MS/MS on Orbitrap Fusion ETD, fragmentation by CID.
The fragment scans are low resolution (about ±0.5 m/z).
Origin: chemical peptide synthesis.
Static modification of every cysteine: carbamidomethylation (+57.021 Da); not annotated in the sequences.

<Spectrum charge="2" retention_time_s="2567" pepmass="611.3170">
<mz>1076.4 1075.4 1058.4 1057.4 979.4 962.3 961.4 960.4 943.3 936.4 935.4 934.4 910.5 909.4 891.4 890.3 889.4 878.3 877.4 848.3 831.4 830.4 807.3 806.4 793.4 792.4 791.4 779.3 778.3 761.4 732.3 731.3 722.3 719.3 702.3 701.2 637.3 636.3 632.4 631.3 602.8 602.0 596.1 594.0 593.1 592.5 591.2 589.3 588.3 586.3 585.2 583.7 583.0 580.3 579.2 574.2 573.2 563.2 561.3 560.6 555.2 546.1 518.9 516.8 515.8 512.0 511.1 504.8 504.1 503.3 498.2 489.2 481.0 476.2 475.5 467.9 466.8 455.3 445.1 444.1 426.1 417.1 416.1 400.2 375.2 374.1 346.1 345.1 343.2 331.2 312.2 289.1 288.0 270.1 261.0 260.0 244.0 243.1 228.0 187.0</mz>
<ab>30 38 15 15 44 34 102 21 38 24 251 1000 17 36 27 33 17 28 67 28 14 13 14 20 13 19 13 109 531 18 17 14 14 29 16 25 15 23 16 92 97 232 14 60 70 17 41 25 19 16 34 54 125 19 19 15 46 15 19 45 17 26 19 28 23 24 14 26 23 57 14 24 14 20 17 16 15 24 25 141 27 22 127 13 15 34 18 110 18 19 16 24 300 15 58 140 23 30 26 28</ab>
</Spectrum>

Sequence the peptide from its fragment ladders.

Precursor at m/z 611.3170 and 2+, hence neutral mass 1220.619 Da.

The y ions, taken from the C-terminus, build up from water plus a proton (19.018):
y2 261.0: +242.0 = a gap that fits E + L/I, or K/Q + N (order open)
y3 374.1: +113.1 = L/I
y4 503.3: +129.2 = E
y5 631.3: +128.0 = K/Q
y6 778.3: +147.0 = F
y7 877.4: +99.1 = V
Subtracting the last y ion from MH+: 344.2 = an open gap

b-ion series, N-terminus onward, starting at 1.007 (a proton):
b(n) 345.1: +344.1 = an open gap
b(n) 444.1: +99.0 = V
b(n) 591.2: +147.1 = F
b(n) 719.3: +128.1 = K/Q
b(n) 848.3: +129.0 = E
b(n) 961.4: +113.1 = L/I
b(n) 1075.4: +114.0 = N
From the final b ion to the whole peptide (MH+ minus water): 128.2 = K/Q

Putting the steps together: [344.1 Da]VF(K/Q)ELN(K/Q). This is not a full sequence. L = Leu or Ile.

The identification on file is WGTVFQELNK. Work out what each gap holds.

- WGT: calculated 344.148, observed 344.1
Whole peptide: calculated 1220.619 Da, measured 1220.619.

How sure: 90%
Lower-ranked matches: WTGVFQELNK (5%)
Marked peaks under the best match: 261.0 -> y2+; 374.1 -> y3+; 503.3 -> y4+; 631.3 -> y5+; 778.3 -> y6+; 877.4 -> y7+; 345.1 -> b3+; 444.1 -> b4+; 591.2 -> b5+; 719.3 -> b6+; 848.3 -> b7+; 961.4 -> b8+; 1075.4 -> b9+; 243.1 -> y2-H2O+; 960.4 -> y8-H2O+; 426.1 -> b4-H2O+; 573.2 -> b5-H2O+; 701.2 -> b6-H2O+; 943.3 -> b8-H2O+; 416.1 -> a4+; 602.0 -> p-H2O++; 445.1 -> b4+ iso1; 504.1 -> y4+ iso1; 574.2 -> b5-H2O+ iso1; 632.4 -> y5+ iso1; 779.3 -> y6+ iso1; 878.3 -> y7+ iso1; 962.3 -> b8+ iso1; 1076.4 -> b9+ iso1